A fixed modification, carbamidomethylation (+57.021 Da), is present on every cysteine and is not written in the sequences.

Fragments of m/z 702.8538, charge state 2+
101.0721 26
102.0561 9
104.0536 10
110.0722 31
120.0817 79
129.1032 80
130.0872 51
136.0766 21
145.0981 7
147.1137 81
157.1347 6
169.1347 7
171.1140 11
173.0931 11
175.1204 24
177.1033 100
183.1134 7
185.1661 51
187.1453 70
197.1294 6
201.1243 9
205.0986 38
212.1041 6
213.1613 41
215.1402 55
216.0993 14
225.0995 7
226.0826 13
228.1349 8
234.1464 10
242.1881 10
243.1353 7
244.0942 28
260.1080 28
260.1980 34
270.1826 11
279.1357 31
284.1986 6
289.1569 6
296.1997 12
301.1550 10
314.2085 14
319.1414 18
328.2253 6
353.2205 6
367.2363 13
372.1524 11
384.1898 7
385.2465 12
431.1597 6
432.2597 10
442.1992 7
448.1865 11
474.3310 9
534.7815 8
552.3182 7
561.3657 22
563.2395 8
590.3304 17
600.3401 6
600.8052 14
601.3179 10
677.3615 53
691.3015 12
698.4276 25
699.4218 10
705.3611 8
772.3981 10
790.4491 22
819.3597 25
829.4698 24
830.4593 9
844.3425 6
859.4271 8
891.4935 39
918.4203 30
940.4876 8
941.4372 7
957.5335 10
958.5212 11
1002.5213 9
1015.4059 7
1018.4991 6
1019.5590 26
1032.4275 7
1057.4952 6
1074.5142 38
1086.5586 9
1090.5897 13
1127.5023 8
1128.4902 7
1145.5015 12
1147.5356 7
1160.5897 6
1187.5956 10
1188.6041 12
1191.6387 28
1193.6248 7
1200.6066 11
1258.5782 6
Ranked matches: {"GFNEQMHSTLLK": "99%"}
Modifications: none; Elemental formula: C61H97N17O19S; Calculated monoisotopic mass: 1403.6867 Da; Intensity explained: 43%; Bond coverage: 10 of 11; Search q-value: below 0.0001; Residues the ladder does not order: G1-F2
Peak labels: {"y1": 147.11, "y2": 260.20, "y4": 474.33, "y5": 561.37, "y6": 698.43, "y7": 829.47, "y8": 957.53, "y9": 1086.56, "y10": 1200.61, "y10^2": 600.81, "b2": 205.10, "b3": 319.14, "b4": 448.19, "b7": 844.34, "b9": 1032.43, "b10": 1145.50, "b11": 1258.58, "y1-H2O": 129.10, "y1-NH3": 130.09, "y2-H2O": 242.19, "y8-NH3": 940.49, "y9-H2O^2": 534.78, "b4-NH3": 431.16, "b9-NH3": 1015.41, "b10-H2O": 1127.50, "b10-NH3": 1128.49, "a2": 177.10, "int TLL": 328.23, "int NEQ": 372.15, "Q immonium": 101.07, "E immonium": 102.06, "M immonium": 104.05, "H immonium": 110.07, "F immonium": 120.08}
Likely also present: IVTAQTISGTGSLR (2+), giving y1 175.12, b2 213.16, b3 314.21, b4 385.25, y4 432.26, y6 590.33, y7 677.36, y8 790.45, y9 891.49, y10 1019.56, y11 1090.59, y12 1191.64

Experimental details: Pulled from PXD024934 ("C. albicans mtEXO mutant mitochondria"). The sample was prepared from Candida albicans. The sample: material: isolated mitochondria; extract: FASP trypsin digest. Proteolysis was carried out with trypsin. The spectra come from LTQ Orbitrap Elite, and fragmentation was by HCD.